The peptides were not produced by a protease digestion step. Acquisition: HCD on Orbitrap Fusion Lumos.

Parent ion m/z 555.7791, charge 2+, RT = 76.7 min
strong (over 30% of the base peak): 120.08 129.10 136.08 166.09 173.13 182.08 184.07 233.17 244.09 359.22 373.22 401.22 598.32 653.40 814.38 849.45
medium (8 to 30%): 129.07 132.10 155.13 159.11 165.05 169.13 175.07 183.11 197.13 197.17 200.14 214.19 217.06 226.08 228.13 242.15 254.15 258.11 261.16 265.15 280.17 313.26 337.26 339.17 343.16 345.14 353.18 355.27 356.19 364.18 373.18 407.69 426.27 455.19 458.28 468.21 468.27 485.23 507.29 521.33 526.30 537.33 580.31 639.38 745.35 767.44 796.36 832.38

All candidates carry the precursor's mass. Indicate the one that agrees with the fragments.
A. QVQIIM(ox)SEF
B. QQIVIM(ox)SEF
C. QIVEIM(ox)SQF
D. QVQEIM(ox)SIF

The answer is D. The b and y ion matches total 3 for A, 1 for B, 2 for C and 7 for D.

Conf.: very strong, 99%
Peak annotations:
| m/z | ion |
|---|---|
| 166.09 | y(1) |
| 228.13 | b(2) |
| 356.19 | b(3) |
| 485.23 | b(4) |
| 598.32 | b(5) |
| 745.35 | b(6) |
| 832.38 | b(7) |
| 261.16 | y(2)-H2O |
| 339.17 | b(3)-NH3 |
| 468.21 | b(4)-NH3 |
| 580.31 | b(5)-H2O |
| 814.38 | b(7)-H2O |
| 200.14 | a(2) |
| 120.08 | F immonium |